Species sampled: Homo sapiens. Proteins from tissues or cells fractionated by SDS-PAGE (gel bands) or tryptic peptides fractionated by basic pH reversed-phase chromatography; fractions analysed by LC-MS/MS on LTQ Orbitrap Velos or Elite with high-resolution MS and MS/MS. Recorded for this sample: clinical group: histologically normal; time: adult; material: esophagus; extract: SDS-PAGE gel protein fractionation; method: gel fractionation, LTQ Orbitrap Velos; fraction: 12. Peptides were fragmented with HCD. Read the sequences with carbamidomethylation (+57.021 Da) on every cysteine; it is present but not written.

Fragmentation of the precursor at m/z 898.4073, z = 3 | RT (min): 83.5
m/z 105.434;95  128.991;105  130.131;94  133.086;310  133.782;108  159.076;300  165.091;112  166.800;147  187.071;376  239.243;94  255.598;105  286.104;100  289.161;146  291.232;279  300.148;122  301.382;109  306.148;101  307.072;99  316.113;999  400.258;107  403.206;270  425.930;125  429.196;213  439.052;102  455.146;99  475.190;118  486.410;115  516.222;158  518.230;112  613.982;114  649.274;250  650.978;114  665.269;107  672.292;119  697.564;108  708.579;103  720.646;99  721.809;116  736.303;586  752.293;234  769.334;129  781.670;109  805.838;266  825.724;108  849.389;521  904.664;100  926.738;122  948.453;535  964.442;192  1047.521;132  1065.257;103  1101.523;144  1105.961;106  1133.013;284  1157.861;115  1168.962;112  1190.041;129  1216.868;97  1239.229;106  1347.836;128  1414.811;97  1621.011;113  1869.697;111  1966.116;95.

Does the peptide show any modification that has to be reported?
Yes. Reportable: oxidation on M7.

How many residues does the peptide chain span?
24 residues long.

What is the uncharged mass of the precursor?
It is 2692.200 Da, since (m/z − 1.00728) × 3 gives that value.

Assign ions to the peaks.
y2 +NR 289.161, y3 +N 403.206, y4 +D 518.230, y5 +M 649.274, y6 +S 736.303, y7 +L 849.389, y8 +V 948.453, y9 +V 1047.521, y20^2+ 1133.013, b2 +DA 187.071, b3 +E 316.113, b4 +L 429.196, b12^2+ 672.292, a2 159.076

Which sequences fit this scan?
DAELSQM[+15.9949]QTHVSDTSVVLSMDNNR
Reliability: 99%
Also possible: none found

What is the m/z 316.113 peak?
m/z 316.113 is b3: the first 3 residues (DAE), charge 1+.

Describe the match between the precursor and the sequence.
Calculated m/z 898.4096 implies an error of -2.5 ppm.

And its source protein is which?
Keratin, type II cytoskeletal 5 (KRT5, P13647), residues 308 to 331 (not unique: other genes encoding it, 1).

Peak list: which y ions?
y2, y3, y4, y5, y6, y7, y8, y9 and y20.